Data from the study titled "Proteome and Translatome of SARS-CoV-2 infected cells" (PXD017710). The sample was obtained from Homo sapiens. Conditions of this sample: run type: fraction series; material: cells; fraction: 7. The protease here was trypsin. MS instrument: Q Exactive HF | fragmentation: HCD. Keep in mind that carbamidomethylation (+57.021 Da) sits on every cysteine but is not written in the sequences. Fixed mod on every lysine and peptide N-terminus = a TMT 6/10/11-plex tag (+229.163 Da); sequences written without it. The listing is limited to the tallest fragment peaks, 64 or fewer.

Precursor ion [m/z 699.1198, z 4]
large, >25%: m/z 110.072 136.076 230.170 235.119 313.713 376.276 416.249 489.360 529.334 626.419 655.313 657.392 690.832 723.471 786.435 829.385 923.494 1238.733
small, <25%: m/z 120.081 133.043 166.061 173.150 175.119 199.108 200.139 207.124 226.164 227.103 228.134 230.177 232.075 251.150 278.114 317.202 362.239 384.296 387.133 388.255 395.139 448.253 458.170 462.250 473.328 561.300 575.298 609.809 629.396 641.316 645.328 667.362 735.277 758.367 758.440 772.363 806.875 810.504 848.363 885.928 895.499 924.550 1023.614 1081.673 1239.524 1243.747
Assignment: WIQEHPECAYNLVNSPHLK (very strong, 99%)
Modified residues: only the fixed ones
Molecular formula: C121[13C]8H195N31[15N]2O34S
Precursor error: +1.0 ppm
Share of listed intensity explained: 82%
Bonds covered: 17 of 18
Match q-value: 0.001
Source protein: Glycogen debranching enzyme (AGL, P35573)
Residues: 227-245
Taxon: Homo sapiens
Stretches of unproven order: P6-E7
What each peak is: Imm-H 110.07, y1 376.28, y2 489.36, tag ion 230.17, b4 786.44, y4 723.47, b5 923.49, b3 657.39, b9^2+ 690.83, y3 626.42, b1 416.25, b2 529.33, Imm-Y 136.08, b11^2+ 829.39, internal-HP 235.12, b8^2+ 655.31, y3^2+ 313.71, b5^2+ 462.25, a5 895.50, b7^2+ 575.30, a4 758.44, internal-PEC 387.13, internal-PE 227.10, internal-PE-CO 199.11, y6 924.55, internal-PECA 458.17, b10^2+ 772.36, internal-PECAYN 735.28, internal-NL 228.13, internal-HP-CO 207.12, internal-CA 232.08, internal-YN 278.11, y5 810.50, y4^2+ 362.24, internal-CAY 395.14, b12^2+ 885.93, internal-HL 251.15, a1 388.26, y7 1023.61, a3 629.40, Imm-C(cam) 133.04, internal-NL-CO 200.14